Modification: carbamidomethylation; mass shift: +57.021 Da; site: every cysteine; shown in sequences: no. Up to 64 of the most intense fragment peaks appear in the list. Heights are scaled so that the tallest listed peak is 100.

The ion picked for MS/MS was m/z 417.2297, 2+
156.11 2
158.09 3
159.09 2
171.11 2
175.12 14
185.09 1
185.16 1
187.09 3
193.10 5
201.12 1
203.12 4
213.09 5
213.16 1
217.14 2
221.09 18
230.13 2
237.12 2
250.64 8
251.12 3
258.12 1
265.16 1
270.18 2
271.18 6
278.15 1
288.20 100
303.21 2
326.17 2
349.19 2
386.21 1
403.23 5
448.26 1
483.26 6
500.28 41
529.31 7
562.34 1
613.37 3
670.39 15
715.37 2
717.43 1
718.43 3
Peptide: YGIPDLR
Reliability: very strong
Backbone bonds with an ion: 6 of 6
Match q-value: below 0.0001
Organism: Ruegeria pomeroyi
Order not fixed by the main ion series: none
Assignments:
156.11 2 ?
158.09 3 y1-NH3
159.09 2 ?
171.11 2 ?
175.12 14 y1
185.09 1 int. PD-CO
185.16 1 ?
187.09 3 ?
193.10 5 a2
201.12 1 ?
203.12 4 ?
213.09 5 int. PD
213.16 1 ?
217.14 2 ?
221.09 18 b2
230.13 2 ?
237.12 2 ?
250.64 8 y4 2+
251.12 3 ?
258.12 1 ?
265.16 1 ?
270.18 2 ?
271.18 6 y2-NH3
278.15 1 ?
288.20 100 y2
303.21 2 ?
326.17 2 int. IPD
349.19 2 ?
386.21 1 y3-NH3
403.23 5 y3
448.26 1 ?
483.26 6 y4-NH3
500.28 41 y4
529.31 7 ?
562.34 1 ?
613.37 3 y5
670.39 15 y6
715.37 2 ?
717.43 1 ?
718.43 3 ?
Likely interfering peptide: IGVLVAMK/2 at m/z 415.76, with b2 at 171.11, b3 at 270.18, y2 at 278.15, y3 at 349.19, y4 at 448.26, y7 at 717.43

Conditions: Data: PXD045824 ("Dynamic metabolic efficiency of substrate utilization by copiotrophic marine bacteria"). The study covers Alteromonas macleodii and Ruegeria pomeroyi DSS-3. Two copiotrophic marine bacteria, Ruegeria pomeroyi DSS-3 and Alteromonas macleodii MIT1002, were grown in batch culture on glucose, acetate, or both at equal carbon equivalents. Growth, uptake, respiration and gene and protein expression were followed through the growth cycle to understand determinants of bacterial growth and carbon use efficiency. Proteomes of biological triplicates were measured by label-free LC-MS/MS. Digested with trypsin. Recorded on Orbitrap Fusion.